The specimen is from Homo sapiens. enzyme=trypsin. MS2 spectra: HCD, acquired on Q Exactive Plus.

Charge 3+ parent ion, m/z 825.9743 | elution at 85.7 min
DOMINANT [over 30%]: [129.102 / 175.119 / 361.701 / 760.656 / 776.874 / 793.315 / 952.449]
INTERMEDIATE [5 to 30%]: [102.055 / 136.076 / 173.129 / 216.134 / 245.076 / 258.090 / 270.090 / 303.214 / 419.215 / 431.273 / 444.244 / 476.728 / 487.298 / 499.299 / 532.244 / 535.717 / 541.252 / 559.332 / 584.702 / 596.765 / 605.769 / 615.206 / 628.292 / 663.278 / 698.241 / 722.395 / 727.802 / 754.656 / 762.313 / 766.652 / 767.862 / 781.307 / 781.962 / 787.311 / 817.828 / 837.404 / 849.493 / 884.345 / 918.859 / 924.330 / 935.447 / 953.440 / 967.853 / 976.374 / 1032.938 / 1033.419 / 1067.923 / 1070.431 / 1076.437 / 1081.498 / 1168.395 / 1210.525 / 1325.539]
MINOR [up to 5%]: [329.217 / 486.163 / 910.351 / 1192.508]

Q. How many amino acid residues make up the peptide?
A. Number of residues: 19.

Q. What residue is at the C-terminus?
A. Arginine, symbol R.

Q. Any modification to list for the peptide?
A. Affirmative: phosphorylation on S5 and phosphorylation on S8.

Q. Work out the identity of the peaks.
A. 175.119: y1 +R | 303.214: y2 +K | 431.273: y3 +Q | 559.332: y4 +Q | 722.395: y5 +Y | 361.701: y5++ | 419.215: y6++ +D | 952.449: y7 +D | 476.728: y7++ | 1081.498: y8 +E | 541.252: y8++ | 1210.525: y9 +E | 605.769: y9++ | 663.278: y10++ +D | 727.802: y11++ +E | 216.134: b2 +KS | 329.217: b3 +L | 444.244: b4 +D | 532.244: y8-H2O++ | 1192.508: y9-H2O | 596.765: y9-H2O++ | 762.313: y12-H3PO4++ | 884.345: y14-H3PO4++ | 967.853: y15-H3PO4++ | 628.292: b6-H3PO4 | 924.330: b8-H3PO4 | 1168.395: b10-H3PO4 | 584.702: b10-H3PO4++ | 793.315: precursor-H3PO4+++ | 245.076: int. DE | 102.055: E immonium | 136.076: Y immonium

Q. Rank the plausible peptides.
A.
1. KSLDS(ph)DES(ph)EDEEDDYQQKR (confidence 0.99)

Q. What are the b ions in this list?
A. b2, b3 and b4.

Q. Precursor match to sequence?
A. Computed m/z 825.9739, giving +0.4 ppm error.

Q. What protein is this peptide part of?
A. 28 kDa heat- and acid-stable phosphoprotein (PDAP1, Q13442), residues 56 to 74.